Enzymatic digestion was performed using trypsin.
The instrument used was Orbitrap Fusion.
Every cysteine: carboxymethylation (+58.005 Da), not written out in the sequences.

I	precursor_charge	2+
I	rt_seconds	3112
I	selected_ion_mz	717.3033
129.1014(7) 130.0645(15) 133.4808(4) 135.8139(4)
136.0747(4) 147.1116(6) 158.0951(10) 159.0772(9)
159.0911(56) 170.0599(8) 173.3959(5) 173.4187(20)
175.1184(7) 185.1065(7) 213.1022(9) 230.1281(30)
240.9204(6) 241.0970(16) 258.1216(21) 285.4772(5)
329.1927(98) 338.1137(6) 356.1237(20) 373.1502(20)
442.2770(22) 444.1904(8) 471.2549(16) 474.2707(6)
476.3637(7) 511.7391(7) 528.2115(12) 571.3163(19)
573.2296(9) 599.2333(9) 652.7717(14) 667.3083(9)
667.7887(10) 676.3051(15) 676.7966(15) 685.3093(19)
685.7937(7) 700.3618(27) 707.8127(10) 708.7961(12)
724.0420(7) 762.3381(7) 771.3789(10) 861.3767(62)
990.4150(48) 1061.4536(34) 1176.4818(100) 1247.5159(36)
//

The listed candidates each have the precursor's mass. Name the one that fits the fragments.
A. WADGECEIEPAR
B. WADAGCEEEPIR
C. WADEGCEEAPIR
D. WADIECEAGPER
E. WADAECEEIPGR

Pick E, WADAECEEIPGR. How many b and y ions match? 6 for A, 8 for B, 6 for C, 6 for D and 14 for E.

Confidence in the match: 99%
Fragment annotation: 1176.48 = y10+, 329.19 = y3+, 861.38 = y7+, 159.09 = immonium W, 990.42 = y8+, 1247.52 = y11+, 1061.45 = y9+, 230.13 = a2+, 700.36 = y6+, 442.28 = y4+, 258.12 = b2+, 373.15 = b3+, 571.32 = y5+, 708.80 = precursor-NH3++, 573.23 = b5+, 444.19 = b4+, 175.12 = y1+